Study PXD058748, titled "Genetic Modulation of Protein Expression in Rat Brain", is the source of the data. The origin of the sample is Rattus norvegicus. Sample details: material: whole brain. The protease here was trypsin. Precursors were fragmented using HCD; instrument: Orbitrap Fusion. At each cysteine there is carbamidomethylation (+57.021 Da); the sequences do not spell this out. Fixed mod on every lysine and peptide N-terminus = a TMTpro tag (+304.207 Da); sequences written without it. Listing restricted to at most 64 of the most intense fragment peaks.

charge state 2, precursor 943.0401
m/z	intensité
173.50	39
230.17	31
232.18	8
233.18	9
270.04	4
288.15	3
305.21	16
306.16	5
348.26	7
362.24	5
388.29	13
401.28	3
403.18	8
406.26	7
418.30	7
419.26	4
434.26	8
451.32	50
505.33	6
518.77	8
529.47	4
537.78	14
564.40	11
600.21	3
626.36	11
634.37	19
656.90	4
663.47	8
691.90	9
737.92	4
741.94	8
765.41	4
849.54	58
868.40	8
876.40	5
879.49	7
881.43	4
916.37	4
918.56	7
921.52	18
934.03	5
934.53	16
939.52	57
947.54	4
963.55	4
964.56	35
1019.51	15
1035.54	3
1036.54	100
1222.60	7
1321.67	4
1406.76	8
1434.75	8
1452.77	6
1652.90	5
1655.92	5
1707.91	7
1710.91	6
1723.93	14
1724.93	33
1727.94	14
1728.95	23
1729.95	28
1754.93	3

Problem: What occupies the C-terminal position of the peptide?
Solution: K, lysine.

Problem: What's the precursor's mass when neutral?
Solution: Mass (neutral) 1884.066 Da, computed as (m/z − 1.00728) × 2.

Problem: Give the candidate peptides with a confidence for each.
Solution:
- TVEMRDGEVIK - 0.99

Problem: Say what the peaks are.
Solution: [(451.32, "y1"), (564.40, "y2"), (663.47, "y3"), (849.54, "y5"), (964.56, "y6"), (626.36, "y8(2+)"), (406.26, "b1"), (505.33, "b2"), (634.37, "b3"), (765.41, "b4"), (921.52, "b5"), (1036.54, "b6"), (518.77, "b6(2+)"), (1222.60, "b8"), (1321.67, "b9"), (1434.75, "b10"), (947.54, "y6-NH3"), (1019.51, "b6-NH3"), (1406.76, "a10"), (934.03, "precursor-H2O(2+)"), (934.53, "precursor-NH3(2+)"), (288.15, "internal-MR"), (403.18, "internal-MRD"), (305.21, "cleaved tag")]

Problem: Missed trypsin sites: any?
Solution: No cut occurred after R5, so the count is 1.

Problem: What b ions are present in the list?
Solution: b1, b2, b3, b4, b5, b6, b8, b9 and b10.

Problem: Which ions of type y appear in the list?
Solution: y1, y2, y3, y5, y6 and y8.

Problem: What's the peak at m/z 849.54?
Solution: At m/z 849.54: y5, corresponding to the last 5 residues (GEVIK), charge 1+.